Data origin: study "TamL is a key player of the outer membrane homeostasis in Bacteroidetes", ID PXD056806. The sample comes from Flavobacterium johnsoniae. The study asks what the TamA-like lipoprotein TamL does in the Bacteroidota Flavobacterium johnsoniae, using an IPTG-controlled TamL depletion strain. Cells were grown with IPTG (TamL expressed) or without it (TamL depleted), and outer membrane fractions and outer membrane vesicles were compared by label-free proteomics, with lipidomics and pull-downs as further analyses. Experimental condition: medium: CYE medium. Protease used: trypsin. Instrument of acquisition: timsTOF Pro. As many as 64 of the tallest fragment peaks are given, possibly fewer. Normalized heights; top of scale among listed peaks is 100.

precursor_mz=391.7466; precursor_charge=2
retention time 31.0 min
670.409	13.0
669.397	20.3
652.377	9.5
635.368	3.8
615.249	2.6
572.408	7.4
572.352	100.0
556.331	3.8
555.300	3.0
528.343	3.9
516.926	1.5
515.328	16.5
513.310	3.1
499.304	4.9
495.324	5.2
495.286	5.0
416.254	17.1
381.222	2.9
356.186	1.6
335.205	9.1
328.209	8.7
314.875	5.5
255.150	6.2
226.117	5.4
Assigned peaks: [(416.254, "y3 +LQR"), (515.328, "y4 +V"), (572.352, "y5 +G"), (669.397, "y6 +P"), (335.205, "y6 2+"), (652.377, "y6-NH3")]
First choice: LPGVLQR (low) / IPGVLQR (low)